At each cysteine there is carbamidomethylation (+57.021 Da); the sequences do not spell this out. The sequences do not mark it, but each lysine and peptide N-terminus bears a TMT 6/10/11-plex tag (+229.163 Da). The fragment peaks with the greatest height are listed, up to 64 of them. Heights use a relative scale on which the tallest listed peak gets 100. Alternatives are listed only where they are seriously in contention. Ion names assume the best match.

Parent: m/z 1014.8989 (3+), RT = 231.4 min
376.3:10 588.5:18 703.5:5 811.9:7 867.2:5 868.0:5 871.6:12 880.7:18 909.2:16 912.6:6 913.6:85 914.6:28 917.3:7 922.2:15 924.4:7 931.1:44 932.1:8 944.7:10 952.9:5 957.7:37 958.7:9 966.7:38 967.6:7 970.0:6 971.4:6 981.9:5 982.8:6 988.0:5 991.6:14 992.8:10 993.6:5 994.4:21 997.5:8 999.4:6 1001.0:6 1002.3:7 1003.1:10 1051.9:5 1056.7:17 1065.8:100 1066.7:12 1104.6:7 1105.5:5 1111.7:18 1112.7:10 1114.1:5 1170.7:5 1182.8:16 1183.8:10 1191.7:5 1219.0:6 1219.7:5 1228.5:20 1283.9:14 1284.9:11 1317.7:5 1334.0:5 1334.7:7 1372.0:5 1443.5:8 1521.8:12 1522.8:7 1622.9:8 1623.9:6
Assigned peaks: 376.3 is y1, 588.5 is y3, 703.5 is y4, 913.6 is y6, 1111.7 is y8, 1182.8 is y9, 1283.9 is y10, 970.0 is y16^2, 1372.0 is y24^2, 991.6 is b8, 1191.7 is b10, 1521.8 is b13, 1622.9 is b14, 811.9 is b14^2, 880.7 is b15^2, 931.1 is b16^2, 966.7 is b17^2, 1065.8 is b19^2, 1114.1 is b20^2, 1170.7 is b21^2, 1228.5 is b22^2, 922.2 is b16-H2O^2, 957.7 is b17-H2O^2, 1056.7 is b19-H2O^2, 914.6 is y6+i, 992.8 is b8+i, 1112.7 is y8+i, 1183.8 is y9+i, 1522.8 is b13+i, 1623.9 is b14+i
Putative IDs:
- ALCGFGGVLSCGLTHTAVVPLDLVK (confidence 99%)
Modified residues: only the fixed ones
Chemical formula: C131[13C]8H230N32[15N]2O37S2
Theoretical neutral mass: 3041.6812 Da
Cleavages seen: 14 of 24
Protein's organism: Rattus norvegicus
Specificity: one end was not made by the enzyme
Order not fixed by the main ion series: L2-V8, C11-L13, L23-V24

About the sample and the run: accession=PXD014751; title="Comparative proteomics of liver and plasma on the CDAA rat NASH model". Sampled organism(s): Rattus norvegicus. Sample conditions: strain: Han Wistar (RjHan:WI); time: 12 weeks on diet; diet: CDAA and CSAA animals mixed in one TMT plex. The protein sample was treated with trypsin for digestion. Instrument: Orbitrap Fusion Lumos (fragmentation by CID). Fragments were measured at unit resolution, so match them within 0.5 m/z.